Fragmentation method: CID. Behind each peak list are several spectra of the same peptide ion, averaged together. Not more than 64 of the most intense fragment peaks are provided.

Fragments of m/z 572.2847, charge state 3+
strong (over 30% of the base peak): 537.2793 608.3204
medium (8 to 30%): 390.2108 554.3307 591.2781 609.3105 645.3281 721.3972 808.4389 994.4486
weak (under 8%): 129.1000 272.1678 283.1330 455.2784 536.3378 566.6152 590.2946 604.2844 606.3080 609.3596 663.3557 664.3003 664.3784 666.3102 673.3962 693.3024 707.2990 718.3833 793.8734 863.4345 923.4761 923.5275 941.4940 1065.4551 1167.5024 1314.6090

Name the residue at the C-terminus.
Arginine (R)

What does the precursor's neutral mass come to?
It is 1713.832 Da, since (m/z − 1.00728) × 3 gives that value.

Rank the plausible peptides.
KSGKFDEDSLAFQSR - 99%

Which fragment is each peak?
390.2108: y3, 537.2793: y4, 566.6152: p-NH3^3+, 590.2946: y5-H2O, 591.2781: y5-NH3, 608.3204: y5, 645.3281: b6-H2O, 663.3557: b6, 721.3972: y6, 793.8734: y14^2+, 808.4389: y7, 923.4761: y8, 994.4486: b9, 1167.5024: y10, 1314.6090: y11

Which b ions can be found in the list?
b6 and b9.

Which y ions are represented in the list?
y3, y4, y5, y6, y7, y8, y10, y11 and y14.

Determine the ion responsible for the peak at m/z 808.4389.
m/z 808.4389 is y7: the last 7 residues (SLAFQSR), charge 1+.